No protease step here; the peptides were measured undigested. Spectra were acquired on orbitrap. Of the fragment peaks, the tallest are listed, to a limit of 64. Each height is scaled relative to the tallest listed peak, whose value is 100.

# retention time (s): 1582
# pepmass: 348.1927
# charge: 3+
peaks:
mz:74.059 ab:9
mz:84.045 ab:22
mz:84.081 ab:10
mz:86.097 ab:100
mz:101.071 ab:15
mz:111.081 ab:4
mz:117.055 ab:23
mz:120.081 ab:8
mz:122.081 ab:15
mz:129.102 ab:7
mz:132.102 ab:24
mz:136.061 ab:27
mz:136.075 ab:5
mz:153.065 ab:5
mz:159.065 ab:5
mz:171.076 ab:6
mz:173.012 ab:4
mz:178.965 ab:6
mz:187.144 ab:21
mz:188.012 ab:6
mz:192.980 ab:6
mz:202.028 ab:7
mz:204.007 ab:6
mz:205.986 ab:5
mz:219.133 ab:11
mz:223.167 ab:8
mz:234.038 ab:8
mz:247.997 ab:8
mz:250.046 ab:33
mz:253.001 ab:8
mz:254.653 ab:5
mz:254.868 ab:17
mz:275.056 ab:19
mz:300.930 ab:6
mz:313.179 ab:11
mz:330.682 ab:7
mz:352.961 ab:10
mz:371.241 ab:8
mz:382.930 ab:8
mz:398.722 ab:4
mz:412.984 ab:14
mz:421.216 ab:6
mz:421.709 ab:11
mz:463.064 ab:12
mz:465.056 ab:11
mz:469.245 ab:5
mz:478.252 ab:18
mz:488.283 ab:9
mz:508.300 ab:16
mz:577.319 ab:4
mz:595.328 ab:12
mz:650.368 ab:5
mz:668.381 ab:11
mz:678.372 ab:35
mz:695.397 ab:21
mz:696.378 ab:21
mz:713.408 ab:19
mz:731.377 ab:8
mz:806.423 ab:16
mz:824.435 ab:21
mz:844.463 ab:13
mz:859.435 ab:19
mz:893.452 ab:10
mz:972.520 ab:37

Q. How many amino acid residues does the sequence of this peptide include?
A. The peptide has 9 residues.

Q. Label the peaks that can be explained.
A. Imm-L/I = 86.097, b6-H2O = 678.372, y1 = 132.102, Imm-Q-NH3 = 84.045, b7 = 824.435, b6 = 696.378, a2 = 187.144, b7-H2O = 806.423, b4 = 508.300, Imm-Q = 101.071, b5 = 595.328, y2 = 219.133, a6 = 668.381, b8-H2O = 893.452, a1 = 74.059, b3 = 371.241, b4²⁺ = 254.653, b5-H2O = 577.319

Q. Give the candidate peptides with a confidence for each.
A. TIRHSTQSL (0.99)

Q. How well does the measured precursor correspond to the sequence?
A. The calculated m/z comes out at 348.1928, for an error of -0.4 ppm.

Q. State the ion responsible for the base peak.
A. m/z 86.097: Imm-L/I, the immonium ion of leucine or isoleucine.